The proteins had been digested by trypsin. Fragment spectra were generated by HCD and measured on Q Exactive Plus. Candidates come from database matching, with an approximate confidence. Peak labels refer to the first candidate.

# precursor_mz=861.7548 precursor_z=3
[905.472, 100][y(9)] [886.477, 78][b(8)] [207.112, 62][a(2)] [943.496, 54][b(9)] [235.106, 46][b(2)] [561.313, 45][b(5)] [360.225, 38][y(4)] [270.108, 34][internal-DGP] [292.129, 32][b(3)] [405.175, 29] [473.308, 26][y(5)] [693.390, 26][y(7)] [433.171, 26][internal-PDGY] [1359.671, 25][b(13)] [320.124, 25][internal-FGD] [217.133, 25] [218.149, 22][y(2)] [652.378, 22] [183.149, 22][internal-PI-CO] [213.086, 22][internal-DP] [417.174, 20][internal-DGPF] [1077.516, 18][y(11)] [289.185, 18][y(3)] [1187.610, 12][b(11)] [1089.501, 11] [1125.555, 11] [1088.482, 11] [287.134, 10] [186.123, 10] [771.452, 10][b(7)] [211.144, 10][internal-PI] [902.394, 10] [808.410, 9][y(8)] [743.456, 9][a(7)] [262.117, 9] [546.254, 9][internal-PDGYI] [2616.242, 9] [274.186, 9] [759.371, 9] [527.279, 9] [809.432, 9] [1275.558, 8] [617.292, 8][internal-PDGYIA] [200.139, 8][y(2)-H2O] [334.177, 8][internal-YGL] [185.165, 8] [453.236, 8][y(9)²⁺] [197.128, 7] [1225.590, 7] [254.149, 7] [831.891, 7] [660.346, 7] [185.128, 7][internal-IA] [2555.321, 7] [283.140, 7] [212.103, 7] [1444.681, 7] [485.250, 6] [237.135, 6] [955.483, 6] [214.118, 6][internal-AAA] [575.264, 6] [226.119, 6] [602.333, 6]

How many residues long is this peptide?
25 amino acid residues.

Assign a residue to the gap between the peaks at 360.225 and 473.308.
The gap comes to 113.083. The residue that fits is leucine or isoleucine (L/I), residue mass 113.084.

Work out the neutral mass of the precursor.
Using (m/z − 1.00728) × 3, the mass is 2582.243 Da.

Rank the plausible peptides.
AYGLRPIDGPFGDFGDPDGYIAAAK (confident, 99%)